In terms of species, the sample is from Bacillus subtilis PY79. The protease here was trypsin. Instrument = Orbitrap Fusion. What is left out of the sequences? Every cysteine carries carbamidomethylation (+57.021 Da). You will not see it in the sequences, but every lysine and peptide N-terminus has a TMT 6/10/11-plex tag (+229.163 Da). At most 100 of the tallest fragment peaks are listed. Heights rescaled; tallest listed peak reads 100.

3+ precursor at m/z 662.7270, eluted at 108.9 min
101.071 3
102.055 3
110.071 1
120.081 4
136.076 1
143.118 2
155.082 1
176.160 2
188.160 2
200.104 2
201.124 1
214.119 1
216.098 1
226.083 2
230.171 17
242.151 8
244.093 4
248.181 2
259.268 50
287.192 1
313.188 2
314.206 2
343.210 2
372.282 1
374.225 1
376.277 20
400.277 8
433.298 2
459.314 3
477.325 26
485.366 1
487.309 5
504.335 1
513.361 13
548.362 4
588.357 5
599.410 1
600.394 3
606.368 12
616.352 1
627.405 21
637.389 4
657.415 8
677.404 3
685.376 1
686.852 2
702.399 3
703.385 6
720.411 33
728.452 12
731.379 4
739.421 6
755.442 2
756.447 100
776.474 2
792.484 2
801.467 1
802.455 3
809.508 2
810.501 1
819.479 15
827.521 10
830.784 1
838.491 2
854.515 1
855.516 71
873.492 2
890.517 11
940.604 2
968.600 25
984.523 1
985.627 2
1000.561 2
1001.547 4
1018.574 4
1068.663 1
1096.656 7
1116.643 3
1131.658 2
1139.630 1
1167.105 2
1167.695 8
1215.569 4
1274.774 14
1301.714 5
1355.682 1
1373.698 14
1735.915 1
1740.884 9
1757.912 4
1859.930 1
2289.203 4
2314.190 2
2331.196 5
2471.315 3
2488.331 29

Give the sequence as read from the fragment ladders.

Precursor m/z 662.7270, charge 3+, neutral mass 1985.159 Da.

Take water plus a proton (19.018) as the start and read the y series from the C-terminus:
y1 376.277: +357.259 = K(+229.16)
y2 477.325: +101.048 = T
y3 606.368: +129.043 = E
y4 720.411: +114.043 = N
y5 819.479: +99.068 = V
y6 890.517: +71.038 = A
y7 1018.574: +128.057 = Q
y8 1131.658: +113.084 = L/I
Gap between the last y ion and the whole peptide (MH+): 854.51 = an unread stretch

b ladder, starting at 1.007 for a proton, read from the N-terminus:
b1 287.192: +286.185 = G with the terminal +229.16
b2 400.277: +113.085 = L/I
b3 513.361: +113.084 = L/I
b4 627.405: +114.044 = N
b5 756.447: +129.042 = E
b6 855.516: +99.069 = V
b7 968.600: +113.084 = L/I
b8 1096.656: +128.056 = Q
b9 1167.695: +71.039 = A

The spectrum matches GLLNEVLQAVNETK, whose calculated mass is 1985.156 Da. The mass differences alone cannot distinguish L from I.

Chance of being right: 99%
Explained peaks: 756.447 -> b5; 855.516 -> b6; 720.411 -> y4; 477.325 -> y2; 968.600 -> b7; 627.405 -> b4; 376.277 -> y1; 230.171 -> tag ion; 819.479 -> y5; 513.361 -> b3; 606.368 -> y3; 728.452 -> a5; 890.517 -> y6; 827.521 -> a6; 400.277 -> b2; 1167.695 -> b9; 242.151 -> int LQ; 1096.656 -> b8; 703.385 -> y4-NH3; 739.421 -> b5-NH3; 588.357 -> y3-H2O; 244.093 -> int NE; 1018.574 -> y7; 1001.547 -> y7-NH3; 102.055 -> imm E; 802.455 -> y5-NH3; 101.071 -> imm Q; 459.314 -> y2-H2O; 702.399 -> y4-H2O; 838.491 -> b6-NH3; 873.492 -> y6-NH3; 313.188 -> int LQA; 1131.658 -> y8; 940.604 -> a7; 200.104 -> int QA; 1000.561 -> y7-H2O; 226.083 -> int NE-H2O; 372.282 -> a2; 214.119 -> int VN; 599.410 -> a4; 801.467 -> y5-H2O; 1068.663 -> a8; 485.366 -> a3; 287.192 -> b1; 216.098 -> int NE-CO